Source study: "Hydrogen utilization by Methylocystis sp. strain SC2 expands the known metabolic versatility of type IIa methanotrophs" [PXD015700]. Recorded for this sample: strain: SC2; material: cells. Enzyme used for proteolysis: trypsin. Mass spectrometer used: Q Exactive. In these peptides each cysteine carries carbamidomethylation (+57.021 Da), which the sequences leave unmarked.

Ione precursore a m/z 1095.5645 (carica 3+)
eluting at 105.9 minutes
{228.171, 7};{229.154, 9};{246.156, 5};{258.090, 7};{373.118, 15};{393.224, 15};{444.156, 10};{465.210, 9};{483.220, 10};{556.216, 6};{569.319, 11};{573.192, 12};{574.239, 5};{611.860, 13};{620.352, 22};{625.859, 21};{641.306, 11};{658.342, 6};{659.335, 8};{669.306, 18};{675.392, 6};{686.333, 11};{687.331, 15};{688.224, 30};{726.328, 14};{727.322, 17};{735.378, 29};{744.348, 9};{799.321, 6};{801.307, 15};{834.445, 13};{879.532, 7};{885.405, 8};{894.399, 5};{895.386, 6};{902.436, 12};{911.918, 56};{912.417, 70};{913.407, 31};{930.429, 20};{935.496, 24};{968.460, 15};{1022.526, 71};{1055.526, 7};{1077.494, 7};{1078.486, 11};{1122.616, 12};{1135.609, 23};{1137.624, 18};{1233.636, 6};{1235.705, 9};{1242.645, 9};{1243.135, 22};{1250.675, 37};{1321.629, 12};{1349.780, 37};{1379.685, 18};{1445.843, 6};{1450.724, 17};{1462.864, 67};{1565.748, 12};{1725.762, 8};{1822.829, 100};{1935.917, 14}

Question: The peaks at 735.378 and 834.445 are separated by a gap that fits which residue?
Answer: Taking the difference yields 99.067, in agreement with valine (V), residue mass 99.068.

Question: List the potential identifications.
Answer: {"VKPLAQELGSNLVLPCDAEDISTVDQVFAR": "99%"}

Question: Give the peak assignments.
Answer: 228.171 b2, 246.156 y2, 258.090 int(PC), 373.118 int(PCD), 393.224 y3, 444.156 int(PCDA), 569.319 b11(2+), 620.352 y5, 625.859 b12(2+), 675.392 b13(2+), 688.224 int(PCDAED), 735.378 y6, 834.445 y7, 879.532 b8, 911.918 y16(2+), 912.417 y16(2+) M+1, 935.496 y8, 968.460 y17(2+), 1022.526 y9, 1135.609 y10, 1137.624 b11, 1349.780 b13, 1379.685 y12, 1445.843 b14-NH3, 1450.724 y13, 1462.864 b14, 1565.748 y14, 1725.762 y15, 1822.829 y16, 1935.917 y17

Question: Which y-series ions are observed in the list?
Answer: y2, y3, y5, y6, y7, y8, y9, y10, y12, y13, y14, y15, y16 and y17.

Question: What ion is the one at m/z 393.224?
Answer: The ion y3 accounts for m/z 393.224: the last 3 residues (FAR), charge 1+.